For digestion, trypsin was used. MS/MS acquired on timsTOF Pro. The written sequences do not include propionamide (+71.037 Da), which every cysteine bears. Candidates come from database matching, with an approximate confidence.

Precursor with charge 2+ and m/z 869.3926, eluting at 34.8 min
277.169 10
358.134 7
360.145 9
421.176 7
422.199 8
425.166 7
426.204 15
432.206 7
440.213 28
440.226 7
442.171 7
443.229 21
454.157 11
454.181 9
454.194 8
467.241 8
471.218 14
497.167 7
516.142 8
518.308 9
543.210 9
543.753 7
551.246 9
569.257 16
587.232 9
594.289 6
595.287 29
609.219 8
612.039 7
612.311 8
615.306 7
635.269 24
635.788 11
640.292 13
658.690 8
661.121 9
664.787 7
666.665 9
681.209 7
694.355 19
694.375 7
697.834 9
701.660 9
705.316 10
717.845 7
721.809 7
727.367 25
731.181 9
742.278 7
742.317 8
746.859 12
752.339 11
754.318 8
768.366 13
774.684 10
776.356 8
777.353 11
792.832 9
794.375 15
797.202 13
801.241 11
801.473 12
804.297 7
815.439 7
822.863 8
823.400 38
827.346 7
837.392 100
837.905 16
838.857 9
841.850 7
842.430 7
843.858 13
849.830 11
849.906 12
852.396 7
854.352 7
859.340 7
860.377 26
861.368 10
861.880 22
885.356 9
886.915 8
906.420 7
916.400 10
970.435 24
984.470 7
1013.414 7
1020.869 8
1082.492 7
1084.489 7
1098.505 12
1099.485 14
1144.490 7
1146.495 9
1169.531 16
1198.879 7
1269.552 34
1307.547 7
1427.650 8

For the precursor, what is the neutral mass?
It comes to 1736.771 Da, via (m/z − 1.00728) × 2.

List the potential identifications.
(pyro)-QAKEEAQM(ox)EVEQYR (0.99)

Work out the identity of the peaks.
[(595.287, "y4+"), (694.355, "y5+"), (823.400, "y6+"), (970.435, "y7+"), (1098.505, "y8+"), (1169.531, "y9+"), (440.213, "b4+"), (569.257, "b5+"), (640.292, "b6+"), (768.366, "b7+"), (705.316, "y11-H2O++"), (422.199, "b4-H2O+"), (551.246, "b5-H2O+"), (837.392, "parent-CH4SO++"), (860.377, "parent-H2O++"), (421.176, "internal EQY")]

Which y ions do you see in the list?
y4, y5, y6, y7, y8 and y9.

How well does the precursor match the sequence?
m/z (calc) = 869.3911; error = +1.8 ppm.